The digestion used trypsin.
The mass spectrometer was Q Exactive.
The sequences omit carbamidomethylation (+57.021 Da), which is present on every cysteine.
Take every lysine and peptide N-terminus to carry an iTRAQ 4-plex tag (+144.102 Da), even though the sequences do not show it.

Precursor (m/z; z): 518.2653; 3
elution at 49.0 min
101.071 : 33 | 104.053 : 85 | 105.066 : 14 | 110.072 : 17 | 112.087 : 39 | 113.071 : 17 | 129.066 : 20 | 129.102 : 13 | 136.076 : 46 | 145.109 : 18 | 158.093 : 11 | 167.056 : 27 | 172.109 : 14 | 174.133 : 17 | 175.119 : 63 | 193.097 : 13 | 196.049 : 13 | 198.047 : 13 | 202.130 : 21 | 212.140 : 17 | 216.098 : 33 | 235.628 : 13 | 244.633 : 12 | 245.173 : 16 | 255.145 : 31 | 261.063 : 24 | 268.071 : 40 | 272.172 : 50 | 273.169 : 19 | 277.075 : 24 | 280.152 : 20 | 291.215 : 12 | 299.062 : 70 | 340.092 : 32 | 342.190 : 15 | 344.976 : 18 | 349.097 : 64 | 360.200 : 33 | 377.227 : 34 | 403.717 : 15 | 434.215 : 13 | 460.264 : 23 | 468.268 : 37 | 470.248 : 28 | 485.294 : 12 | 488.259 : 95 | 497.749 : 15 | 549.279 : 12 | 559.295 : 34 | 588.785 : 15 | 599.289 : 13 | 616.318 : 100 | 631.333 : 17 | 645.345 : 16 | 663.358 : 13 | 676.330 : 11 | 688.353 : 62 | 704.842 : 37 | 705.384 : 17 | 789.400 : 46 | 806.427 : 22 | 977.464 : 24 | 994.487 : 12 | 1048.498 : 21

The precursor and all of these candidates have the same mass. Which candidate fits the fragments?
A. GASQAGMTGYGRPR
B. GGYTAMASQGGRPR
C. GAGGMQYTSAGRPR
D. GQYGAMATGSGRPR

A, namely GASQAGMTGYGRPR.

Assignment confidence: almost certain
Explained peaks:
- 101.071: imm. Q
- 104.053: imm. M
- 112.087: imm. R-NH3
- 129.066: internal AG
- 136.076: imm. Y
- 145.109: tag ion
- 158.093: y(1)-NH3+
- 174.133: a(1)+
- 175.119: y(1)+
- 202.130: b(1)+
- 216.098: internal SQ
- 245.173: a(2)+
- 255.145: y(2)-NH3+
- 272.172: y(2)+
- 273.169: b(2)+
- 342.190: b(3)-H2O+
- 360.200: b(3)+
- 403.717: y(7)++
- 434.215: internal GYGR
- 460.264: a(4)+
- 468.268: y(4)-NH3+
- 470.248: b(4)-H2O+
- 485.294: y(4)+
- 488.259: b(4)+
- 497.749: y(9)++
- 559.295: b(5)+
- 588.785: y(11)-NH3++
- 599.289: b(6)-NH3+
- 616.318: b(6)+
- 631.333: y(5)-NH3+
- 676.330: y(13)++
- 688.353: y(6)-NH3+
- 705.384: y(6)+
- 789.400: y(7)-NH3+
- 806.427: y(7)+
- 977.464: y(9)-NH3+
- 994.487: y(9)+
- 1048.498: y(10)-NH3+